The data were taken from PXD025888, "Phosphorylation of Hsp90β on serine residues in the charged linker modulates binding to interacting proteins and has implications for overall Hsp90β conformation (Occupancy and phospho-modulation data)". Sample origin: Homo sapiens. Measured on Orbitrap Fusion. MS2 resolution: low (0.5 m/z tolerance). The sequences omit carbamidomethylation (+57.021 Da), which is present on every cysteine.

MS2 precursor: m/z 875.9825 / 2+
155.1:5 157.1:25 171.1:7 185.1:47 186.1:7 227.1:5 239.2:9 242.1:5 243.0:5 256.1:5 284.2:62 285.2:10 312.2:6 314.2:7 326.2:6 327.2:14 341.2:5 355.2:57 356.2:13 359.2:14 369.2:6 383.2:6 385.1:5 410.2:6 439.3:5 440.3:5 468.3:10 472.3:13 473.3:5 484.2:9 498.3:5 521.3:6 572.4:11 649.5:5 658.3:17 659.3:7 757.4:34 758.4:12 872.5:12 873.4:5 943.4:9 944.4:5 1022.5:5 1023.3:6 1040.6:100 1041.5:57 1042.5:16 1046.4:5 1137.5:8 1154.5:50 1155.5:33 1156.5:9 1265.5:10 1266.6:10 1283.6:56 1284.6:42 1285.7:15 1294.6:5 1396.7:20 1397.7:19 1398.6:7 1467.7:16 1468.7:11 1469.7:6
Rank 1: AIVAIENPADVSVISSR[+10.0083] (prob. 0.99)
Mods: a heavy SILAC label on R17
Molecular formula: C69[13C]6H129N17[15N]4O26
Residues the ladder does not order: A1-V3, S12-V13, S15-R17
Explained peaks:
y10 1040.6
b3 284.2
b4 355.2
y10 isotope 1041.5
y12 1283.6
y11 1154.5
y1 or b2 185.1
y12 isotope 1284.6
y7 757.4
y11 isotope 1155.5
a2 157.1
y13 1396.7
y13 isotope 1397.7
y6 658.3
y14 1467.7
a4 327.2
y3 359.2
b4 isotope 356.2
y4 472.3
y8 872.5
y7 isotope 758.4
y14 isotope 1468.7
y12-H2O 1265.5
b5 468.3
y9 943.4
y11-NH3 1137.5
y6 isotope 659.3
y10 2+ 521.3
y10-H2O 1022.5
y9 isotope 944.4
a5 440.3
y3-H2O 341.2
a3 256.1
y4 isotope 473.3
y8 isotope 873.4